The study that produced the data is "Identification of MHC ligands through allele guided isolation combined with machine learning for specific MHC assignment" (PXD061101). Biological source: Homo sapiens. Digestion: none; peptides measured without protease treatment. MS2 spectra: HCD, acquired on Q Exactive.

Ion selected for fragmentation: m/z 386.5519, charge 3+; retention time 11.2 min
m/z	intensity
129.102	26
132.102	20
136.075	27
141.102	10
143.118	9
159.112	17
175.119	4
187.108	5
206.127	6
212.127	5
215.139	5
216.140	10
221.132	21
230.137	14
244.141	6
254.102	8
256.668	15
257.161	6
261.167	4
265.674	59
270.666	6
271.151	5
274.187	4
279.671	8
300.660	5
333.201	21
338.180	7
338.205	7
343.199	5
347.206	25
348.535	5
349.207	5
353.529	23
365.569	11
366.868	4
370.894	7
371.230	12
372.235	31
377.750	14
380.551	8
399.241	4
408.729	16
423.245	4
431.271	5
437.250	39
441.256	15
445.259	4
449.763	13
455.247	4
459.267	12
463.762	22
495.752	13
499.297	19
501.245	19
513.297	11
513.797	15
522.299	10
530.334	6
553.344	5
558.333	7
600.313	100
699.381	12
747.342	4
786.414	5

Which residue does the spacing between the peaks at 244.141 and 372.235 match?
Peak-to-peak difference 128.094; matches lysine (K), residue mass 128.095.

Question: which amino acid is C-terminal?
Valine (V).

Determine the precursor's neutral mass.
First m/z − 1.00728, then × 3: 1156.634 Da.

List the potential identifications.
RSKSVYYRV 99%

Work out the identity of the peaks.
y4 600.313; y3 437.250; b3 372.235; immonium Y 136.075; b4-H2O(2+) 221.132; b4-H2O 441.256; b4(2+) 230.137; b4 459.267; y5 699.381; b5(2+) 279.671; p-H2O(3+) 380.551; b5 558.333; b5-H2O(2+) 270.666; b2 244.141; y2-NH3 257.161; a4 431.271; y4(2+) 300.660; y6 786.414; y2 274.187

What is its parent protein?
Golgi resident protein GCP60 (ACBD3, Q9H3P7), residues 516 to 524.

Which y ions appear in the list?
y2, y3, y4, y5 and y6.